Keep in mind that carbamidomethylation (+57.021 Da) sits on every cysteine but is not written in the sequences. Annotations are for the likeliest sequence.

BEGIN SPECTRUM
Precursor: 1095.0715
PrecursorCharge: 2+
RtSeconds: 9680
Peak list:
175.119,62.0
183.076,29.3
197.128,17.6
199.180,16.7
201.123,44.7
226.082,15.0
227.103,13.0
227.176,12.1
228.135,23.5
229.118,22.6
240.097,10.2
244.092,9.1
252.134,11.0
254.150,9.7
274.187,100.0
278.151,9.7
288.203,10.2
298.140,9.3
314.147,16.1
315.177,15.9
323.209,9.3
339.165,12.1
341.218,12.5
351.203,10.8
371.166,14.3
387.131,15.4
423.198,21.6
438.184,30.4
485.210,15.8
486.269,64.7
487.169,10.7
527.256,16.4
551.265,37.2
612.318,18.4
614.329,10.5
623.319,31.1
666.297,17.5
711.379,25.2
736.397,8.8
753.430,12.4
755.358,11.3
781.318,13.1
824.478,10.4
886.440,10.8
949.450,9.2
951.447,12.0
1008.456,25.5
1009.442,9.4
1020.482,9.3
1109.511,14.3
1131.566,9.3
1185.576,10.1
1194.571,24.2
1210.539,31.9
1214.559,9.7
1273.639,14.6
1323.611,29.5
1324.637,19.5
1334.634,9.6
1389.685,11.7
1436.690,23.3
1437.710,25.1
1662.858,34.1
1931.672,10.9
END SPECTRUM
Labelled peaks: 199.180 a2, 227.176 b2, 228.135 internal GGI, 278.151 y2, 314.147 internal NAGA, 323.209 b3-H2O, 341.218 b3, 438.184 y3, 551.265 y4, 666.297 y5, 736.397 b8-NH3, 753.430 b8, 781.318 y6, 1008.456 y9, 1109.511 y10, 1210.539 y11, 1323.611 y12, 1436.690 y13
First choice: ILNAGANVILTTGGIDDLCMK - high, 99%
Modified residues: only the fixed ones
Theoretical neutral mass: 2188.1232 Da

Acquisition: Organism: Schistosoma mansoni. The sample: material: male head; time: adult, 45 days after mouse infection; sex: male. Cleaved with trypsin.